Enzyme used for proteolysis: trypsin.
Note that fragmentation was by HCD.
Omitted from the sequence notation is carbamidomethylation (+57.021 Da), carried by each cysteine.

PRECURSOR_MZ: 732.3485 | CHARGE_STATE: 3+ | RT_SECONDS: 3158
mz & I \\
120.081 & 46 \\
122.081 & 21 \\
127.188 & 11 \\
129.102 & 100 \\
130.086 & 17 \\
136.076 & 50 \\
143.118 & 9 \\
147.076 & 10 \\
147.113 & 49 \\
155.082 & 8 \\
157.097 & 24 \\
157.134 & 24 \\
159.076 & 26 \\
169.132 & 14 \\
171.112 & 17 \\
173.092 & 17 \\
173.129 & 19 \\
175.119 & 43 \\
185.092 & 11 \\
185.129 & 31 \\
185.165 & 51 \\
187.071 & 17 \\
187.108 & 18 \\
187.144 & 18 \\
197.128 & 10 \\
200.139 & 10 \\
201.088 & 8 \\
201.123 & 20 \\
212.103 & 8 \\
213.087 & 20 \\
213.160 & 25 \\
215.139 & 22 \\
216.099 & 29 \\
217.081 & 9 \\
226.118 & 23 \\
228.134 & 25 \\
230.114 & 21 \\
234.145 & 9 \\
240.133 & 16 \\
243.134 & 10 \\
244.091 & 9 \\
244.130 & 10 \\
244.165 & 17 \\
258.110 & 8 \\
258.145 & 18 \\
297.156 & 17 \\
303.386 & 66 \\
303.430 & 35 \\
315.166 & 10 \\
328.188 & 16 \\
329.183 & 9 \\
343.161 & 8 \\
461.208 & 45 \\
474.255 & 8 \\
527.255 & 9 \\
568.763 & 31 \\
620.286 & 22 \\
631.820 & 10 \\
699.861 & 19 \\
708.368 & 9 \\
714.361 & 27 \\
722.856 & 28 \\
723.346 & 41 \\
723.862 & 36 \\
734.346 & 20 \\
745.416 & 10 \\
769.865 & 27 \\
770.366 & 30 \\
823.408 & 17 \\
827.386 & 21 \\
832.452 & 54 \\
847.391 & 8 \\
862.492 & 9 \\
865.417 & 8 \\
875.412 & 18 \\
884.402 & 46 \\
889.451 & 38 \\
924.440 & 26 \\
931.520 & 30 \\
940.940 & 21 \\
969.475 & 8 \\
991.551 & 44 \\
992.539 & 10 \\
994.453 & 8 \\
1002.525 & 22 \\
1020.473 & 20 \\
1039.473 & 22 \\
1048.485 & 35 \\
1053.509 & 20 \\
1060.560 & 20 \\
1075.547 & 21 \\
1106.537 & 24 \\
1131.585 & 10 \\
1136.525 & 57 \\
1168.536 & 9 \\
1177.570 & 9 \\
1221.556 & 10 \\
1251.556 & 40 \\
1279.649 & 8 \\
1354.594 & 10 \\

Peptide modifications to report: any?
Yes, record deamidation on N12.

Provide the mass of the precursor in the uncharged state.
2194.024 Da, found by subtracting 1.00728 from the m/z and multiplying the difference by 3.

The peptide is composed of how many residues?
22 amino acid residues.

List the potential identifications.
VGSALNDALDAN(+0.98)SDKDSTSSVK, probability 99%

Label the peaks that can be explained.
mz,ion
129.102,a2
147.113,y1
884.402,y17++
723.346,y7
1048.485,y21++
770.366,y15++ 13C
216.099,int GSA
769.865,y15++
157.097,b2
226.118,b3-H2O
1039.473,y21-H2O++
620.286,y12++
827.386,y16++
940.940,y18++
1053.509,y10
734.346,y14++
297.156,b4-H2O
130.086,y1-NH3
1354.594,y13
244.130,b3
315.166,b4
1221.556,y12-H2O
329.183,int GSAL
1168.536,y11
527.255,y10++
343.161,int LND

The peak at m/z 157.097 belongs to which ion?
The peak at m/z 157.097 is assigned to b2, which represents the first 2 residues (VG), charge 1+.

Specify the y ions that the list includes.
y1, y7, y10, y11, y12, y13, y14, y15, y16, y17, y18 and y21.

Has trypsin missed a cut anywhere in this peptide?
1, after K15.